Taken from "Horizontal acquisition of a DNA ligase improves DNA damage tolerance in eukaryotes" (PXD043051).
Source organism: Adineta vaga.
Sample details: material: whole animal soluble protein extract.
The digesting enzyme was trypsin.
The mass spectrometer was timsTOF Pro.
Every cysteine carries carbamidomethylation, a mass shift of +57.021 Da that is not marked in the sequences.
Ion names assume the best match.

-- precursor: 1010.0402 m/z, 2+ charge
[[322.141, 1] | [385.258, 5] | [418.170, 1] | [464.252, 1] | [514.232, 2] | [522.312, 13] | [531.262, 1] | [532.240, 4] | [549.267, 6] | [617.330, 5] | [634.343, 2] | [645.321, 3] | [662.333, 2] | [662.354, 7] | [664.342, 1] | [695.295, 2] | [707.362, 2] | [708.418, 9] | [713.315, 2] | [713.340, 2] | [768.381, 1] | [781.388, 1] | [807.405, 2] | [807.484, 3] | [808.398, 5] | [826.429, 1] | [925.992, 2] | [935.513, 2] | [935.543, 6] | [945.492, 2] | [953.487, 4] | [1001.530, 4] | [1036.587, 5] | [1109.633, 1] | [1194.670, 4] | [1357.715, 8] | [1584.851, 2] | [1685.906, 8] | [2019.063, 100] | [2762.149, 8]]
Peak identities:
m/z 322.141: internal-GYT
m/z 385.258: y(3)
m/z 522.312: y(4)
m/z 531.262: b(5)-H2O
m/z 532.240: b(5)-NH3
m/z 549.267: b(5)
m/z 645.321: b(6)-NH3
m/z 662.354: b(6)
m/z 708.418: y(6)
m/z 807.405: b(7)-H2O
m/z 807.484: y(7)
m/z 808.398: b(7)-NH3
m/z 935.543: y(8)
m/z 953.487: y(17)²⁺
m/z 1001.530: prec-NH3²⁺
m/z 1036.587: y(9)
m/z 1194.670: y(11)
m/z 1357.715: y(12)
m/z 1584.851: y(14)
m/z 1685.906: y(15)
m/z 2019.063: prec
Proposed peptides: {"IGYTNLYSATQVSVHPLR": 0.99}
Mods: none
Formula: C91H143N25O27
Calculated mass: 2018.0585 Da
Precursor mass error: +3.6 ppm
Share of listed intensity explained: 83%
Backbone bonds with an ion: 12 of 17
Observed mass: 2018.066 Da
Stretches of unproven order: G2-Y3, S8-A9, S13-V14, P16-R18